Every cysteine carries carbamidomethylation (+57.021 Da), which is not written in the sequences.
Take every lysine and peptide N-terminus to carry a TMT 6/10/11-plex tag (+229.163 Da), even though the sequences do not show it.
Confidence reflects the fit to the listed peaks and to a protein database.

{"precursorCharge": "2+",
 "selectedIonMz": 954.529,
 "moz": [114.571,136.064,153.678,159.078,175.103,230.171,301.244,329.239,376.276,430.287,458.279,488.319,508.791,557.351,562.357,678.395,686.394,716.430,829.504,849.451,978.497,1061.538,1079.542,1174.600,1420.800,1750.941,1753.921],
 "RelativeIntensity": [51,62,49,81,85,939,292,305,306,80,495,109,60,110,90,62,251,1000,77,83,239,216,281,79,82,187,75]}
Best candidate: VEVEYETLPGWK - 0.99
Modifications: only the fixed ones
Monoisotopic mass: 1907.0446 Da
Cleavages seen: 10 of 11
Protein's organism: Homo sapiens
Measured neutral mass: 1907.043 Da
Interpreted peaks: [(230.171, "tag ion"), (301.244, "a1"), (329.239, "b1"), (376.276, "y1"), (430.287, "a2"), (458.279, "b2"), (557.351, "b3"), (562.357, "y2"), (686.394, "b4"), (716.430, "y4"), (829.504, "y5"), (849.451, "b5"), (978.497, "b6"), (1061.538, "b7-H2O"), (1079.542, "b7"), (1174.600, "b8-H2O")]

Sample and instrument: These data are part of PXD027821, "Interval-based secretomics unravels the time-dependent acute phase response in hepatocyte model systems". Origin (species): Homo sapiens. Recorded for this sample: material: secretome (cell culture supernatant). Protein digestion was performed with trypsin. Acquired on Q Exactive.